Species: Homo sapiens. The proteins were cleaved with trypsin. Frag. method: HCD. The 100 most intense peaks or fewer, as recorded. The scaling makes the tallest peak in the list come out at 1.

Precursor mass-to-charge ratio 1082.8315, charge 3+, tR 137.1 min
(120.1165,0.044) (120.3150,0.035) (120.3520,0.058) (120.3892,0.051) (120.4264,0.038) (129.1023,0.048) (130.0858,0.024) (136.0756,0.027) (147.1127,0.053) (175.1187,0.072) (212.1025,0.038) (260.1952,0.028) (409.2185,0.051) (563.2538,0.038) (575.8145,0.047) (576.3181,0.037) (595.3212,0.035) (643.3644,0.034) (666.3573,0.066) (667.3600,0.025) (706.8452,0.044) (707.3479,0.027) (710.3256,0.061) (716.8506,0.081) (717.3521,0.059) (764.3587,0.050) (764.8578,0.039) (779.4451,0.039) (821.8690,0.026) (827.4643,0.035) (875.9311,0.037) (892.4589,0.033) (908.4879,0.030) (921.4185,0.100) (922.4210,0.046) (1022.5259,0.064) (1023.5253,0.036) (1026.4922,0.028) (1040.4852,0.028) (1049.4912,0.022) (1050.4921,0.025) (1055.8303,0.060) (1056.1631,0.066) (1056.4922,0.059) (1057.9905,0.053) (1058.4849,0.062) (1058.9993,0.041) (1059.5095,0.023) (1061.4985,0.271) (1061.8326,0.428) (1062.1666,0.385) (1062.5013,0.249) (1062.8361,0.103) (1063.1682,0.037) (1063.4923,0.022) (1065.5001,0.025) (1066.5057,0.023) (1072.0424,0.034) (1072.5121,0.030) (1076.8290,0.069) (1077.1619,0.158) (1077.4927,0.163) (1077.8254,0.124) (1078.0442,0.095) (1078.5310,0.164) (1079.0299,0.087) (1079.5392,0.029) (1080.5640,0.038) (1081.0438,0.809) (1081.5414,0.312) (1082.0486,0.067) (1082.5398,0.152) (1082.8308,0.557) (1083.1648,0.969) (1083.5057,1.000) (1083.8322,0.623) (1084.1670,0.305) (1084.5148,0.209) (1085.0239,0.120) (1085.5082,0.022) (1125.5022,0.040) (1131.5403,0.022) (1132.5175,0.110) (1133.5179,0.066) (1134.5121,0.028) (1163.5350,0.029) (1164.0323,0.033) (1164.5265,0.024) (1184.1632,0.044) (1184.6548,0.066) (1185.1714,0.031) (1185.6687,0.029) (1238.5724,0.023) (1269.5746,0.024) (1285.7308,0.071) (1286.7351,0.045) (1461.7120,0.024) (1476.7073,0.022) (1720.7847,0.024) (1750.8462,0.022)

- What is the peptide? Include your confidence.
  1. ERYNFPNPNPFVEDDM[+15.9949]DKNEIASVAYR 99%

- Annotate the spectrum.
  175.1187 = y1, 409.2185 = y3, 595.3212 = y5, 666.3573 = y6, 779.4451 = y7, 908.4879 = y8, 1022.5259 = y9, 575.8145 = y10^2, 706.8452 = y12^2, 764.3587 = y13^2, 821.8690 = y14^2, 1057.9905 = y18^2, 1163.5350 = y20^2, 563.2538 = b4, 710.3256 = b5, 921.4185 = b7, 1132.5175 = b9, 1131.5403 = y20-CH4SO^2, 1061.4985 = precursor-CH4SO^3, 1076.8290 = precursor-H2O^3, 1077.1619 = precursor-NH3^3, 1082.8308 = precursor^3, 136.0756 = immonium Y, 576.3181 = y10^2 M+1, 667.3600 = y6 M+1, 707.3479 = y12^2 M+1, 764.8578 = y13^2 M+1, 922.4210 = b7 M+1, 1023.5253 = y9 M+1, 1058.4849 = y18^2 M+1, 1061.8326 = precursor-CH4SO^3 M+1, 1062.1666 = precursor-CH4SO^3 M+2, 1062.5013 = precursor-CH4SO^3 M+3, 1077.4927 = precursor-NH3^3 M+1, 1077.8254 = precursor-NH3^3 M+2, 1083.1648 = precursor^3 M+1, 1083.5057 = precursor^3 M+2, 1083.8322 = precursor^3 M+3, 1133.5179 = b9 M+1, 1134.5121 = b9 M+2, 1164.0323 = y20^2 M+1, 1164.5265 = y20^2 M+2

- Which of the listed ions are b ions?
  b4, b5, b7 and b9.

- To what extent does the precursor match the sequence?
  Against the calculated m/z of 1082.8314, the error is +0.1 ppm.

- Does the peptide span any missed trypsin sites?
  2, namely after R2 and K18.

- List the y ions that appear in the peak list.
  y1, y3, y5, y6, y7, y8, y9, y10, y12, y13, y14, y18 and y20.